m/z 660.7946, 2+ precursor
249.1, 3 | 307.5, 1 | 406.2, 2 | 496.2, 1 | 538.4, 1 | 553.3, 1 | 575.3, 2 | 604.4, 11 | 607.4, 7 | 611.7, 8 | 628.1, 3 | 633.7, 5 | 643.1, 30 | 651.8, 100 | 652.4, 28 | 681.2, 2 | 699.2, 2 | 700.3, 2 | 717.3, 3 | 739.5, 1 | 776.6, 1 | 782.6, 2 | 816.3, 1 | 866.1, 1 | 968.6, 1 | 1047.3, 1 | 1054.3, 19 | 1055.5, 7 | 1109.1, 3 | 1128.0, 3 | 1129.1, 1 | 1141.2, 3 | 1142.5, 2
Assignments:
| m/z | ion |
|---|---|
| 249.1 | b2-18 |
| 604.4 | y5 |
| 651.8 | precursor-18(2+) |
| 699.2 | b6-18 |
| 717.3 | b6 |
| 1054.3 | y9 |
| 1055.5 | y9 M+1 |
First choice: [Acetyl]-HSSTFDQTAER (possible)

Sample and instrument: The biological material was derived from Homo sapiens. Recorded for this sample: strain: MCF-7; material: cells; extract: immunoprecipitate, in-gel trypsin digest. Protease used: trypsin. Fragment tolerance: 0.5 m/z.